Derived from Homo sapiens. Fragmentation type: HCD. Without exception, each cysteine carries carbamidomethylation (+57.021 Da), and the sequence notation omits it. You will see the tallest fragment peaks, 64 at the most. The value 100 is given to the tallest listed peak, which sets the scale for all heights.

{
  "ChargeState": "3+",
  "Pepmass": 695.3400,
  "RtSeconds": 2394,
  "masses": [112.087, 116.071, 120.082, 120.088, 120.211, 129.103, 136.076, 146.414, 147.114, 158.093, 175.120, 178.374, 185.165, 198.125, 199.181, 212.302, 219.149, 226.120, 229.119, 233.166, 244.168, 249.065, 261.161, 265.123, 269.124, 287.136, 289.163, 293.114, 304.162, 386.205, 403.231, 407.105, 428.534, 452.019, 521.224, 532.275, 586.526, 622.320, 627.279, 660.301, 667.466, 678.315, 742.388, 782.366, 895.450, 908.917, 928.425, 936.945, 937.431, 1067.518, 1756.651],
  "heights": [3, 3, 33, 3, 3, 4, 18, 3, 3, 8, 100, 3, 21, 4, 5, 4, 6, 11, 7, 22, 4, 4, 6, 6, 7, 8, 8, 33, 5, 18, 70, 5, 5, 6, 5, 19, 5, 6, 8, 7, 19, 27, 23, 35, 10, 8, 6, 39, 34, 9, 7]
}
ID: DYKQVLGPQCLSYEVER (prob. 90%)
Precursor error: -3.0 ppm
Cleavages seen: 6 of 16
Source protein: Protein-arginine deiminase type-1 (PADI1, Q9ULC6)
Location: 224-240
Observed mass: 2082.998 Da
Order not fixed by the main ion series: D1-C10, S12-Y13
Peak identities: [(175.120, "y1"), (304.162, "y2"), (403.231, "y3"), (532.275, "y4"), (782.366, "y6"), (895.450, "y7"), (158.093, "y1-NH3"), (287.136, "y2-NH3"), (386.205, "y3-NH3"), (678.315, "y5-NH3"), (660.301, "y11-H2O^2"), (198.125, "PQ-CO internal"), (226.120, "PQ internal"), (229.119, "EV internal"), (293.114, "YE internal"), (521.224, "YEVE internal"), (112.087, "immonium R-NH3"), (136.076, "immonium Y")]